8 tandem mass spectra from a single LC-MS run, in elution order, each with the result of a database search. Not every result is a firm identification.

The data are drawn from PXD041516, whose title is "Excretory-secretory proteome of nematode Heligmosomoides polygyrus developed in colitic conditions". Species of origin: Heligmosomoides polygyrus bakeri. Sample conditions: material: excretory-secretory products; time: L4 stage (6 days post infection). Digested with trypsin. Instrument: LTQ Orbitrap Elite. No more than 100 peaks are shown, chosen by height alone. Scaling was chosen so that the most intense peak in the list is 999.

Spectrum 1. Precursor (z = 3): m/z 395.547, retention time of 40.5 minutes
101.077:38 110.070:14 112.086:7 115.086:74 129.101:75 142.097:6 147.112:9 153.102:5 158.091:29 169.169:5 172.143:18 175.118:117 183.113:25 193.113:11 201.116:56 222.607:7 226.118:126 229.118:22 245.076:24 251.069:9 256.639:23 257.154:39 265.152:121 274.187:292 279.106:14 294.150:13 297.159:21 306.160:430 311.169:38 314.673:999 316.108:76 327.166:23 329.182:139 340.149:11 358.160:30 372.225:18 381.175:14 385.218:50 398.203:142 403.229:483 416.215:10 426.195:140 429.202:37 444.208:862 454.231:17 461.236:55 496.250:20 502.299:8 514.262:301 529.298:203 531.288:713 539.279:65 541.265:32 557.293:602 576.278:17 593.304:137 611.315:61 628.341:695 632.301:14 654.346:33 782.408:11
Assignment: KAEDIPQEVR
How sure: almost certain
PTMs: none
Chemical formula: C50H85N15O18
Monoisotopic mass: 1183.6197 Da
Marked peaks: 112.09 imm R-NH3 | 158.09 y1-NH3 | 172.14 a2 | 175.12 y1 | 183.11 b2-NH3 | 193.11 y3-H2O++ | 222.61 b4++ | 226.12 internal PQ | 229.12 internal DI | 245.08 internal ED | 274.19 y2 | 306.16 y5-NH3++ | 311.17 b3-H2O | 314.67 y5++ | 329.18 b3 | 340.15 internal EDI-H2O | 358.16 internal EDI | 385.22 y3-H2O | 403.23 y3 | 416.22 a4 | 426.20 b4-H2O | 444.21 b4 | 454.23 internal DIPQ | 514.26 y4-NH3 | 529.30 a5 | 531.29 y4 | 539.28 b5-H2O | 557.29 b5 | 611.32 y5-NH3 | 628.34 y5 | 654.35 b6 | 782.41 b7

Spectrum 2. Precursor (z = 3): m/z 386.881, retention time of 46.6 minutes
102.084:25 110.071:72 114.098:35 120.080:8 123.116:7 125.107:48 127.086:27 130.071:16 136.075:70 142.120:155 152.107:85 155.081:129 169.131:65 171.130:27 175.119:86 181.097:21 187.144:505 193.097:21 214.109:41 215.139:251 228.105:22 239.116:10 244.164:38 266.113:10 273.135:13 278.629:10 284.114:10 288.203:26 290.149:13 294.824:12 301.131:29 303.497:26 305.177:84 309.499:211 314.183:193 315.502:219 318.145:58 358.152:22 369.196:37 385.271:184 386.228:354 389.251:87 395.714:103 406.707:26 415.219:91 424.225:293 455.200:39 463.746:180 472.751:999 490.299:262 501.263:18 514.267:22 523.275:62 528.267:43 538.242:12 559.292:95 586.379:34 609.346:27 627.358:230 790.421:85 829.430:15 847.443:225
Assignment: LTPGYHTTLR
How sure: almost certain
PTMs: none
Chemical formula: C52H83N15O15
Monoisotopic mass: 1157.6193 Da
Protein: Sushi domain-containing protein (HPBE_LOCUS1025, A0A183F4D2)
Location: 23-32
Marked peaks: 110.07 imm H | 127.09 internal PG-CO | 136.08 imm Y | 155.08 internal PG | 175.12 y1 | 187.14 a2 | 215.14 b2 | 239.12 internal HT | 273.14 internal YH-CO | 288.20 y2 | 301.13 internal YH | 305.18 y5-H2O++ | 314.18 y5++ | 315.50 y8+++ | 318.15 internal PGY | 358.15 internal GYH | 389.25 y3 | 395.71 y6++ | 415.22 y7-H2O++ | 424.23 y7++ | 455.20 internal PGYH | 463.75 y8-H2O++ | 472.75 y8++ | 490.30 y4 | 514.27 b5-H2O | 523.28 y9++ | 609.35 y5-H2O | 627.36 y5 | 790.42 y6 | 829.43 y7-H2O | 847.44 y7

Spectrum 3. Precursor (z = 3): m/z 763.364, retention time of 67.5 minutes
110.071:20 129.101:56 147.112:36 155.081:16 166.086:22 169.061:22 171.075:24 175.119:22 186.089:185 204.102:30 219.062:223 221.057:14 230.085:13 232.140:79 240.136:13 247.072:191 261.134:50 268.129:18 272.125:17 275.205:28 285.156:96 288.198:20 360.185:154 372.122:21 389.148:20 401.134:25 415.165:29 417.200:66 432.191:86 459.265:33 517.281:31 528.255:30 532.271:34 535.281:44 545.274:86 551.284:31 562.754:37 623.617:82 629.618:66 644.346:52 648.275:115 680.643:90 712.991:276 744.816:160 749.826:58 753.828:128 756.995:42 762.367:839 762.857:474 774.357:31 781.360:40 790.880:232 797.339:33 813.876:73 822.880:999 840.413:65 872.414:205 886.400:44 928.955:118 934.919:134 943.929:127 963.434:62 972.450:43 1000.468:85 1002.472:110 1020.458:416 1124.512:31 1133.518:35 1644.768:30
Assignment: ANVM(+15.99)LVPM(+15.99)DATITHDDDAAKK
How sure: highly likely
PTMs: oxidation on M4 and oxidation on M8
Chemical formula: C95H158N26O35S2
Monoisotopic mass: 2287.0824 Da
Protein: SCP domain-containing protein (HPBE_LOCUS2941, A0A183F9U8)
Location: 107-127
Marked peaks: 110.07 imm H | 129.10 y1-H2O | 147.11 y1 | 169.06 b2-NH3 | 186.09 b2 | 268.13 b3-NH3 | 275.21 y2 | 285.16 b3 | 415.17 b4-NH3 | 432.19 b4 | 459.27 internal VM(+15.99)LV | 517.28 a5 | 545.27 b5 | 644.35 b6 | 774.36 y14++ | 790.88 y15-CH4SO++ | 813.88 y15-H2O++ | 822.88 y15++ | 840.41 y16-CH4SO++ | 872.41 y16++ | 928.96 y17++ | 1000.47 y9 | 1002.47 y18++ | 1644.77 y15

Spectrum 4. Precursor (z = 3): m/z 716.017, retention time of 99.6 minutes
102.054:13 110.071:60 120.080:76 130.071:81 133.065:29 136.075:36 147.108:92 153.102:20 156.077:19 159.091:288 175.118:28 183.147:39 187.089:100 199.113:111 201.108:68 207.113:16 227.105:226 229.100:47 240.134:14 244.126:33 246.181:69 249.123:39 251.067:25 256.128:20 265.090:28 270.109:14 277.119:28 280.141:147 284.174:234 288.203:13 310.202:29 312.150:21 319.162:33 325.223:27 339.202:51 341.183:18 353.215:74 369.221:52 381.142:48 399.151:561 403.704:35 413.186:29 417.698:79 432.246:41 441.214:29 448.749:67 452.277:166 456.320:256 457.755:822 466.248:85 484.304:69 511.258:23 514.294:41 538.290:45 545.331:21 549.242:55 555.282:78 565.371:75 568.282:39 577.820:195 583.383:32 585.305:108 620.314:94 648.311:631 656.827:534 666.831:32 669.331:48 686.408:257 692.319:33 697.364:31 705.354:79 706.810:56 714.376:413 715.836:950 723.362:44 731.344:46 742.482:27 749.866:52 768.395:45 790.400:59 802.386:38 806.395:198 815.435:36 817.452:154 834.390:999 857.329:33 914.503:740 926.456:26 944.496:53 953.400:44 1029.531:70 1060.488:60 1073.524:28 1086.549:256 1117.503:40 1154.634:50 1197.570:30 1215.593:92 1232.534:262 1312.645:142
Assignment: AAHPDGVWPEGDPMTEPIVK
How sure: almost certain
PTMs: none
Chemical formula: C96H144N24O30S
Monoisotopic mass: 2145.0201 Da
Protein: Aldo_ket_red domain-containing protein (HPBE_LOCUS13059, A0A3P8AFN7)
Location: 84-103
Marked peaks: 102.05 imm E | 110.07 imm H | 159.09 imm W | 229.10 internal PM | 246.18 y2 | 270.11 internal PDG | 280.14 b3 | 399.15 internal PEGD | 413.19 internal WPE | 417.70 b8++ | 448.75 y8-H2O++ | 456.32 y4 | 457.76 y8++ | 549.24 b6 | 620.31 a7 | 648.31 b7 | 656.83 y12++ | 669.33 internal PMTEPI | 686.41 y6 | 749.87 y13++ | 790.40 y14-H2O++ | 806.40 a8 | 817.45 y7 | 834.39 b8 | 914.50 y8 | 1029.53 y9 | 1060.49 b10 | 1073.52 precursor++ | 1086.55 y10 | 1117.50 b11 | 1215.59 y11 | 1232.53 b12 | 1312.65 y12

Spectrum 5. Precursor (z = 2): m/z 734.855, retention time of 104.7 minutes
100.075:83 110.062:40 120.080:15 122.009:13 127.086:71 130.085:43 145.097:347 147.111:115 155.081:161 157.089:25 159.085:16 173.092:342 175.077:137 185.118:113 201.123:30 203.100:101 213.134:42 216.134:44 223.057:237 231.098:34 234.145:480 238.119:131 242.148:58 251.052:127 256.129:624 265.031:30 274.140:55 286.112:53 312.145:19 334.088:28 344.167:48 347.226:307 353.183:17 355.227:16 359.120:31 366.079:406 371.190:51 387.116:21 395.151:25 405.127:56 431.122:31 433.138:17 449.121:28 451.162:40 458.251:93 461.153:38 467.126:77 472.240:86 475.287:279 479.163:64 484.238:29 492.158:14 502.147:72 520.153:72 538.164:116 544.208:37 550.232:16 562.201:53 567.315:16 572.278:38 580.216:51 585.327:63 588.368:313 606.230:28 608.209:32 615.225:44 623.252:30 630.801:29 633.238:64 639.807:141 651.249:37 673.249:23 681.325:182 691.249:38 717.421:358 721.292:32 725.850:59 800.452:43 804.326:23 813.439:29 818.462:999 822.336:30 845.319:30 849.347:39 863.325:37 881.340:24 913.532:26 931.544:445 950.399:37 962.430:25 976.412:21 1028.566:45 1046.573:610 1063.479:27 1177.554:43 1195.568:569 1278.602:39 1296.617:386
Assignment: ATTC(+45.99)DLTELQISK
How sure: almost certain
PTMs: methylthio (MMTS) blocking on C4
Chemical formula: C60H105N15O23S2
Monoisotopic mass: 1467.6949 Da
Protein: Sushi domain-containing protein (HPBE_LOCUS4313, A0A183FDI6)
Location: 86-98
Marked peaks: 130.09 y1-NH3 | 145.10 a2 | 147.11 y1 | 155.08 b2-H2O | 173.09 b2 | 201.12 internal IS | 203.10 internal TT | 216.13 y2-H2O | 223.06 internal TC(+45.99)-CO | 231.10 internal TE | 234.15 y2 | 242.15 internal LQ | 251.05 internal TC(+45.99) | 256.13 b3-H2O | 265.03 internal C(+45.99)D | 274.14 b3 | 347.23 y3 | 353.18 internal ELQ-H2O | 366.08 internal TC(+45.99)D | 371.19 internal ELQ | 405.13 b4-H2O | 467.13 internal TTC(+45.99)D | 472.24 internal TELQ | 475.29 y4 | 479.16 internal TC(+45.99)DL | 520.15 b5-H2O | 538.16 b5 | 588.37 y5 | 623.25 a6 | 633.24 b6-H2O | 639.81 y11-H2O++ | 651.25 b6 | 717.42 y6 | 725.85 precursor-H2O++ | 800.45 y7-H2O | 818.46 y7 | 863.33 b8-H2O | 881.34 b8 | 913.53 y8-H2O | 931.54 y8 | 976.41 b9-H2O | 1028.57 y9-H2O | 1046.57 y9 | 1177.55 y10-H2O | 1195.57 y10 | 1278.60 y11-H2O | 1296.62 y11

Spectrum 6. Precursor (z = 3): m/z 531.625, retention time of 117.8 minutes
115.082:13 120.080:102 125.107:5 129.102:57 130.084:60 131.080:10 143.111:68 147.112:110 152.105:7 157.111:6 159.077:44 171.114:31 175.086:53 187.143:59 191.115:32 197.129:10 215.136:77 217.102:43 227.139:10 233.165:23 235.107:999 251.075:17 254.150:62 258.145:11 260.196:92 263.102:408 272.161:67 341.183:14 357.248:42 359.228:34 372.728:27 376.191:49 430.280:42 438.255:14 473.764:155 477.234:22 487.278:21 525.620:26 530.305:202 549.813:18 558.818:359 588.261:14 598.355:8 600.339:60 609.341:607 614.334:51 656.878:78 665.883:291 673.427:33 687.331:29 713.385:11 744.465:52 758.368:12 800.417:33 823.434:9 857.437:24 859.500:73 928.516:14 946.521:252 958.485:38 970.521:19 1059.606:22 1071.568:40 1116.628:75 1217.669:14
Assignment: DFLTGLSDADKAVLK
How sure: almost certain
PTMs: none
Chemical formula: C71H117N17O24
Monoisotopic mass: 1591.8457 Da
Protein: Fatty-acid and retinol-binding protein 1 (HPBE_LOCUS23575, A0A183GLK6)
Location: 40-54
Marked peaks: 120.08 imm F | 129.10 y1-H2O | 130.08 y1-NH3 | 131.08 internal TG-CO | 147.11 y1 | 159.08 internal TG | 171.11 internal GL | 235.11 a2 | 254.15 internal LTG-H2O | 258.15 internal GLS | 260.20 y2 | 263.10 b2 | 272.16 internal LTG | 376.19 b3 | 473.76 y9++ | 477.23 b4 | 525.62 precursor-H2O+++ | 549.81 y11-H2O++ | 558.82 y11++ | 600.34 y12-H2O++ | 609.34 y12++ | 656.88 y13-H2O++ | 665.88 y13++ | 673.43 y6 | 744.47 y7 | 859.50 y8 | 928.52 y9-H2O | 946.52 y9 | 1059.61 y10 | 1116.63 y11 | 1217.67 y12

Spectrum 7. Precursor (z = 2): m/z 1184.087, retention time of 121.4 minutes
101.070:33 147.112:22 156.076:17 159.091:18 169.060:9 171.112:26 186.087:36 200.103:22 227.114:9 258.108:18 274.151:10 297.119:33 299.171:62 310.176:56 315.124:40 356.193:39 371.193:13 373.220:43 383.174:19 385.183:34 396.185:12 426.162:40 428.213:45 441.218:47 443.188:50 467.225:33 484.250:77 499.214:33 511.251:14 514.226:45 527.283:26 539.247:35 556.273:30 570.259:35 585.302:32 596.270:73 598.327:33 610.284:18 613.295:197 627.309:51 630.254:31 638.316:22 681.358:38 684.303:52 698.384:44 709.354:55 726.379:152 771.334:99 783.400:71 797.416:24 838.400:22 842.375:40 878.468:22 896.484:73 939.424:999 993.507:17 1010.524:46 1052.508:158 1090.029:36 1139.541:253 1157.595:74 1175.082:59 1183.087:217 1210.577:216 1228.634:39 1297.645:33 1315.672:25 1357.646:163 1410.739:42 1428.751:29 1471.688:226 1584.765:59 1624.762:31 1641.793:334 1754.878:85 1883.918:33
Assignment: VAQGQEIGLNFASLPASNEMYK
How sure: almost certain
PTMs: none
Chemical formula: C104H163N27O34S
Monoisotopic mass: 2366.1576 Da
Protein: SCP domain-containing protein (HPBE_LOCUS7372, A0A3P7XCT8)
Location: 54-75
Marked peaks: 101.07 imm Q | 147.11 y1 | 171.11 b2 | 186.09 internal QG | 200.10 internal AQ | 258.11 internal QE | 299.17 b3 | 310.18 y2 | 356.19 b4 | 371.19 internal QEI | 385.18 internal AQGQ | 428.21 internal GQEI | 441.22 y3 | 443.19 internal QGQE | 467.23 b5-NH3 | 484.25 b5 | 499.21 internal PASNE | 570.26 y4 | 585.30 a6 | 596.27 b6-NH3 | 613.30 b6 | 630.25 internal PASNEM | 684.30 y5 | 698.38 a7 | 709.35 b7-NH3 | 726.38 b7 | 771.33 y6 | 783.40 b8 | 842.38 y7 | 878.47 b9-H2O | 896.48 b9 | 939.42 y8 | 993.51 b10-NH3 | 1010.52 b10 | 1052.51 y9 | 1090.03 y20-H2O++ | 1139.54 y10 | 1157.60 b11 | 1175.08 precursor-H2O++ | 1210.58 y11 | 1228.63 b12 | 1297.65 b13-H2O | 1315.67 b13 | 1357.65 y12 | 1410.74 b14-H2O | 1428.75 b14 | 1471.69 y13 | 1584.77 y14 | 1624.76 y15-NH3 | 1641.79 y15 | 1754.88 y16 | 1883.92 y17

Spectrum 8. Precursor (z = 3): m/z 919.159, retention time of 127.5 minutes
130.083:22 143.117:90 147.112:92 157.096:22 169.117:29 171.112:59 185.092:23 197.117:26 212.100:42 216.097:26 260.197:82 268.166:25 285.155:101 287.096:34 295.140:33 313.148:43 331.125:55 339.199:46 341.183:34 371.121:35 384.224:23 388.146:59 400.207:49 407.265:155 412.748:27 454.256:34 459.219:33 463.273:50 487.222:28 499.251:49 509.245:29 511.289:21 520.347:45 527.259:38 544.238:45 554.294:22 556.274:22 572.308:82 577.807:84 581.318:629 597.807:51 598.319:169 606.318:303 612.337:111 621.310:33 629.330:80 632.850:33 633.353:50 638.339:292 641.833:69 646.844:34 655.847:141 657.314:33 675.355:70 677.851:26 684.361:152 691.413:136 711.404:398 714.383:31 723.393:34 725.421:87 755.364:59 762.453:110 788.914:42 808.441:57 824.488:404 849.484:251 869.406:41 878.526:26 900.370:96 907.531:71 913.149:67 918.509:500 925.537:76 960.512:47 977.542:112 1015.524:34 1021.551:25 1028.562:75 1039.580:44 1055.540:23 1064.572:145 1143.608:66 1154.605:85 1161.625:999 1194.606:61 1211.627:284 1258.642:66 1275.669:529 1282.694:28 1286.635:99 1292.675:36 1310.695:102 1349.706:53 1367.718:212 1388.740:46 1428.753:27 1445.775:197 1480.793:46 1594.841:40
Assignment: PVAATSAIITNDGVGINPSQSAGNIFLK
How sure: about even
Not ruled out: VPAATSAIITNDGVGINPSQSAGNIFLK [less likely]
Two adjacent residues could be the other way round.
Marked peaks, assuming the first: 143.12 internal VA-CO | 147.11 y1 | 157.10 internal GV | 171.11 internal VA | 185.09 internal PS | 216.10 internal TN | 260.20 y2 | 268.17 b3 | 285.16 internal GIN | 287.10 internal NDG | 331.13 internal TND | 339.20 b4 | 384.22 internal VGIN | 388.15 internal TNDG | 407.27 y3 | 520.35 y4 | 572.31 y11-H2O++ | 581.32 y11++ | 598.32 b7 | 629.33 y12-H2O++ | 638.34 y12++ | 691.41 y6 | 711.40 b8 | 714.38 y14-H2O++ | 723.39 y14++ | 762.45 y7 | 824.49 b9 | 849.48 y8 | 907.53 b10-H2O | 913.15 precursor-H2O+++ | 925.54 b10 | 960.51 y9-NH3 | 977.54 y9 | 1039.58 b11 | 1064.57 y10 | 1143.61 y11-H2O | 1154.61 b12 | 1161.63 y11 | 1194.61 b13-NH3 | 1211.63 b13 | 1258.64 y12-NH3 | 1275.67 y12 | 1282.69 a14 | 1292.68 b14-H2O | 1310.70 b14 | 1349.71 b15-H2O | 1367.72 b15 | 1428.75 y14-NH3 | 1445.78 y14 | 1480.79 b16 | 1594.84 b17